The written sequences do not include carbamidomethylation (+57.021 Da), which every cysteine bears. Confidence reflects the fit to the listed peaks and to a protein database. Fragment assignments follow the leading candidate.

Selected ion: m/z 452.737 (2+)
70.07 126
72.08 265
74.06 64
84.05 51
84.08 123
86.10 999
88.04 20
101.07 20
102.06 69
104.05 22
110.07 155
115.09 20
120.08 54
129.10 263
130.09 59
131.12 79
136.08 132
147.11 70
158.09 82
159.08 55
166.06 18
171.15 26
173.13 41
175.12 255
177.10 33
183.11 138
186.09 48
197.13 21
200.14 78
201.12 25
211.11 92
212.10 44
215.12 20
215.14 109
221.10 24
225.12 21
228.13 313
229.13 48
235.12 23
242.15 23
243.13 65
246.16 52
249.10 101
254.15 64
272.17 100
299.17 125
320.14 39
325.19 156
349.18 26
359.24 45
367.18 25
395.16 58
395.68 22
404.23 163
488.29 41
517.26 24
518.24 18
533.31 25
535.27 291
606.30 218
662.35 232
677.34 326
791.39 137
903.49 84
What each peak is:
  175.12 y1
  246.16 y2
  404.23 y4
  535.27 y5
  606.30 y6
  677.34 y7
  791.39 y8
  228.13 b2
  299.17 b3
  158.09 y1-NH3
  229.13 y2-NH3
  517.26 y5-H2O
  518.24 y5-NH3
  211.11 b2-NH3
  200.14 a2
  159.08 internal-SA
  186.09 internal-NA
  86.10 imm(L/I)
  104.05 imm(M)
Rank 1: LNAAMSAAR (confidence 0.99)
Modifications: none | Matched intensity: 51% | Backbone bonds with an ion: 7 of 8 | Source protein: S-adenosylmethionine synthase (SMACR_04316, A0A8S8ZY57) | Location: 159-167 | Protein's organism: Sordaria macrospora | Measured neutral mass: 903.459 Da

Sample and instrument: Organism of origin: Sordaria macrospora. Sample conditions: material: mycelium; medium: Sordaria Westergaard's medium with 50 nM biotin and 40 mg/L arginine; time: 4 days growth; treatment: biotin boost 10 µM, 30 min; extract: biotin affinity purification (Strep-Tactin). The enzyme used for digestion was trypsin. Source instrument: Q Exactive HF. Note that fragments of known charge are reported as if singly charged.